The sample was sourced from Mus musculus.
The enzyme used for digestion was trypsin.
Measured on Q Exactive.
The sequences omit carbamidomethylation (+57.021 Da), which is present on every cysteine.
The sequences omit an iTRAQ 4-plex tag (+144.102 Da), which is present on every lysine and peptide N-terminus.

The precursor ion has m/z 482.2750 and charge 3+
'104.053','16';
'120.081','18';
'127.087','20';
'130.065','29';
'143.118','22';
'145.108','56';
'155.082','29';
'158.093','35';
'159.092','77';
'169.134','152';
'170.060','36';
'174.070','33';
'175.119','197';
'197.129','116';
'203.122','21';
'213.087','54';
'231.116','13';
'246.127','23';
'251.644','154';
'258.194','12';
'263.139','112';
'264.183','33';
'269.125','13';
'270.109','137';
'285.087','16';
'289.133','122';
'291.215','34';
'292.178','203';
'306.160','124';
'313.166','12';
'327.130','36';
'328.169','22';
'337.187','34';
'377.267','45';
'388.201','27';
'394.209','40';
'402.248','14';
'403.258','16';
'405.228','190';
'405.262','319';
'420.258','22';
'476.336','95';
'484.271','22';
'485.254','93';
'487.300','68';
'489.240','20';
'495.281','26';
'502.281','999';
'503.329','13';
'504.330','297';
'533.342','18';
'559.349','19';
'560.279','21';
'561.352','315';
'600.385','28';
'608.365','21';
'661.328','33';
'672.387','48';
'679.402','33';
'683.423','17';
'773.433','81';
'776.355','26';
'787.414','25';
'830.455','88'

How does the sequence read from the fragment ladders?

The precursor is at m/z 482.2750, its charge is 3+, and its neutral mass is 1443.803 Da.

We read the y series from the C-terminus, starting from water plus a proton (19.018):
y1 175.119: +156.101 = R
y2 306.160: +131.041 = M
y3 405.228: +99.068 = V
y4 502.281: +97.053 = P
y6 672.387: +170.106 = a gap consistent with A + V, or G + L/I
y7 787.414: +115.027 = D
What is left from the last y ion to MH+: 657.40 = an unread stretch

b-ion ladder, read starting at the N-terminus, from a single proton (1.007):
b1 292.178: +291.171 = F with the terminal +144.10
b2 405.262: +113.084 = L/I
b3 504.330: +99.068 = V
b4 561.352: +57.022 = G
b6 773.433: +212.081 = a gap consistent with D + P
b7 830.455: +57.022 = G

Across the two ladders, b 561.352 to the complement of y 787.414: 97.05 = P
Across the two ladders, b 830.455 to the complement of y 502.281: 113.08 = L/I

The peptide that matches is FLVGPDGIPVMR, with a calculated mass of 1443.803 Da. Caveat: nothing in these steps tells L from I.

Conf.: confident
Peak identities: 104.05 Imm-M, 120.08 Imm-F, 127.09 int(GP-CO), 145.11 cleaved tag, 155.08 int(GP), 158.09 y1-NH3, 169.13 int(PV-CO), 175.12 y1, 197.13 int(PV), 203.12 int(VM-CO), 213.09 int(PD), 231.12 int(VM), 251.64 y4 2+, 264.18 a1, 270.11 int(GPD), 289.13 y2-NH3, 292.18 b1, 306.16 y2, 327.13 int(GPDG), 328.17 int(PVM), 377.27 a2, 388.20 y3-NH3, 394.21 y7 2+, 405.23 y3, 405.26 b2, 476.34 a3, 484.27 y4-H2O, 485.25 y4-NH3, 502.28 y4, 504.33 b3, 561.35 b4, 672.39 y6, 773.43 b6, 787.41 y7, 830.46 b7